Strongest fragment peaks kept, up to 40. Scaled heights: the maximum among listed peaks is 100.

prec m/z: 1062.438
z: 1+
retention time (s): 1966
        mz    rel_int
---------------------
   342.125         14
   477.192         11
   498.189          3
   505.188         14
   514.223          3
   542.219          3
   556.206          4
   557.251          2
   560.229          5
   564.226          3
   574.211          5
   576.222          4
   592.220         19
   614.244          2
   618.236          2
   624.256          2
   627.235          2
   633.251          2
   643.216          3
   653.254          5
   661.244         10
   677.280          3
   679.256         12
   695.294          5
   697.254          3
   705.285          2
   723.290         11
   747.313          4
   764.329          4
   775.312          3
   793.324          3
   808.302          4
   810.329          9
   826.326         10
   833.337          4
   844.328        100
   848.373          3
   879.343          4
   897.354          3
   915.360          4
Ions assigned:
* 618.236 = y5
* 844.328 = y7 +PE
* 915.360 = y8 +A
* 560.229 = b5
* 723.290 = b6 +Y
* 810.329 = b7 +S
* 897.354 = b8 +S
* 826.326 = y7-H2O
* 542.219 = b5-H2O
* 705.285 = b6-H2O
* 879.343 = b8-H2O
* 695.294 = a6
* 342.125 = int. PED
* 505.188 = int. PEDY
* 592.220 = int. PEDYS
* 679.256 = int. PEDYSS
Matches:
1) FAPEDYSSF (0.99)
Mods: none; Formula: C50H63N9O17; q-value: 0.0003; Protein's organism: Homo sapiens; Observed mass: 1061.431 Da; Order not fixed by the main ion series: P3-E4

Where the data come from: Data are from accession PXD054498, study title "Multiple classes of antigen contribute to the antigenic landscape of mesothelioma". Sampled organism(s): Homo sapiens. The study maps the HLA class I immunopeptidome of mesothelioma to find candidate vaccine antigens such as cancer-testis antigens, endogenous retrovirus peptides and modified peptides. This deposit holds four pleural effusion cell samples, one per patient with epithelioid mesothelioma, each analysed once; there is no control group. Sample details: material: pleural effusion cells; clinical group: epithelioid malignant pleural mesothelioma; extract: HLA class I peptides (W6/32 immunoprecipitation). Sample preparation did not include digestion with a protease. The data come from Bruker Daltonics timsTOF series.